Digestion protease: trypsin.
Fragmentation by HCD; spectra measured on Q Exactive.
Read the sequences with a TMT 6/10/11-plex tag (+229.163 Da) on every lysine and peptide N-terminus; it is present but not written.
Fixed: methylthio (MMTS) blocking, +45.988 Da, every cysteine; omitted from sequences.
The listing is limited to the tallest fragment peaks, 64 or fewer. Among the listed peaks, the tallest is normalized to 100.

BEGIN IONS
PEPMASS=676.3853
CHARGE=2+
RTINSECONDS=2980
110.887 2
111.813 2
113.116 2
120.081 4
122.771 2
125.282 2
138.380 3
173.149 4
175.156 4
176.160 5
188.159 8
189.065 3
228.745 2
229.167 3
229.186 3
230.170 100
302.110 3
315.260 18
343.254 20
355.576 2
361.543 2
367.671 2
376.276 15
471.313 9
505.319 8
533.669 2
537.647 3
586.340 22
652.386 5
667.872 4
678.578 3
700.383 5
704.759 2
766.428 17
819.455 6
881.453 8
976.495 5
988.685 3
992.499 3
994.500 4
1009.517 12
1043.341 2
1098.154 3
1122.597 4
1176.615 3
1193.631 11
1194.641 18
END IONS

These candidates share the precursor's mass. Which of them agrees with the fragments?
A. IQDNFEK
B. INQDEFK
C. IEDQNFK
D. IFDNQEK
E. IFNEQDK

The peptide is IQDNFEK (A). Number of matched b and y ions: 11 for A, 6 for B, 4 for C, 5 for D and 4 for E.

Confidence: high
Ion assignments:
- immonium F, 120.081
- whole tag, 230.170
- a1, 315.260
- b1, 343.254
- y1, 376.276
- b2, 471.313
- y2, 505.319
- b3, 586.340
- y3, 652.386
- precursor-NH3 2+, 667.872
- b4, 700.383
- y4, 766.428
- y5, 881.453
- b6, 976.495
- y6, 1009.517